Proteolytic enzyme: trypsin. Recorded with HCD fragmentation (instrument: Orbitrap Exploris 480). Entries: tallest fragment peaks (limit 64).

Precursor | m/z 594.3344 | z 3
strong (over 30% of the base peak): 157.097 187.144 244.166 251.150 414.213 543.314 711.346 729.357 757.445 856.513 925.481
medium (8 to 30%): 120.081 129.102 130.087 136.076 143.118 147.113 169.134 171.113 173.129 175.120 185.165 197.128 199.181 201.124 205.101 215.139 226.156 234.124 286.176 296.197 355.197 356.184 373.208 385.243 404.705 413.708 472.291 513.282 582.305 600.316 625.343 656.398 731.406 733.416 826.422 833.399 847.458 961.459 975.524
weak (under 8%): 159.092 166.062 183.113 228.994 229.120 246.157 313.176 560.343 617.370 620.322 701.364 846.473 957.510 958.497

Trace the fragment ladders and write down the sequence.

The precursor at m/z 594.3344, charge 3+, has a neutral mass of 1779.981 Da.

y series, C-terminal residue first, counted from water plus a proton (19.018):
y1 147.113: +128.095 = K
y2 244.166: +97.053 = P
y3 373.208: +129.042 = E
y5 543.314: +170.106 = possibly A + V, or G + L/I
y6 656.398: +113.084 = L/I
y7 757.445: +101.047 = T
y8 856.513: +99.068 = V
Last y ion to whole peptide (MH+): 924.48 = a gap of unknown composition

b series, N-terminal residue first, counted from a proton (1.007):
b2 251.150: +250.143 = possibly H + L/I
b3 414.213: +163.063 = Y
b4 513.282: +99.069 = V
b5 600.316: +87.034 = S
b6 729.357: +129.041 = E
b8 925.481: +196.124 = possibly P + V

Putting the steps together: [250.143]YVSE[196.124]VTL[170.106]EPK. This is not a full sequence. L is written for L/I.

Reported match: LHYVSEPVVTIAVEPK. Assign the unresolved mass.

250.143: LH, 250.143 by calculation
196.124: PV, 196.121 by calculation
170.106: AV, 170.106 by calculation
The whole peptide comes to 1779.977 Da, against 1779.981 measured.

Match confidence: almost certain, 99%
Annotation: y1-18 at 129.102, y1-17 at 130.087, imm. Y at 136.076, int. AV-28 at 143.118, y1 at 147.113, int. PV-28 at 169.134, int. AV at 171.113, int. VT-28 at 173.129, int. VT-18 at 183.113, int. TI-28 at 187.144, int. PV at 197.128, int. VT at 201.124, int. TI at 215.139, y2-18 at 226.156, int. VE at 229.120, y2 at 244.166, b2 at 251.150, int. TIA at 286.176, int. PVV at 296.197, y3-18 at 355.197, y3-17 at 356.184, y3 at 373.208, int. VTIA at 385.243, b7-18(2+) at 404.705, b7(2+) at 413.708, b3 at 414.213, b4 at 513.282, y5 at 543.314, b5-18 at 582.305, b5 at 600.316, y6 at 656.398, a6 at 701.364, b6-18 at 711.346, b6 at 729.357, y7 at 757.445, y8 at 856.513, b8 at 925.481